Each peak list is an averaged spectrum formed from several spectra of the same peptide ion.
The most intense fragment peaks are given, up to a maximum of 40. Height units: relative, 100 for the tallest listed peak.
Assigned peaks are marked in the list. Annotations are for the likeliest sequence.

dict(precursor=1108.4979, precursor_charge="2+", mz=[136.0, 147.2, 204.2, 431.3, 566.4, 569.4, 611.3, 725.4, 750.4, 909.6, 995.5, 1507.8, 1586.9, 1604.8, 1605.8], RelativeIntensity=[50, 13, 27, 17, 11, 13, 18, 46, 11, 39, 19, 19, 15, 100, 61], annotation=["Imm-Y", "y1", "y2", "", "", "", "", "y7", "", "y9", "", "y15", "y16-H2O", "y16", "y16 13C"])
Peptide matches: {"AYFETPSGDEPLALDMGSMGK": "90%"}
PTMs: none
Elemental formula: C96H146N22O34S2
Monoisotopic mass: 2214.9813 Da
Matched intensity: 81%
Bond coverage: 6 of 20
Residues whose order the peaks leave open: A1-T5, S7-L12, A13-L14, D15-M19

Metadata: Taxonomy: Zea mays. Tandem mass spectra were obtained by HCD. Low-resolution MS/MS; allow 0.5 m/z on fragment masses.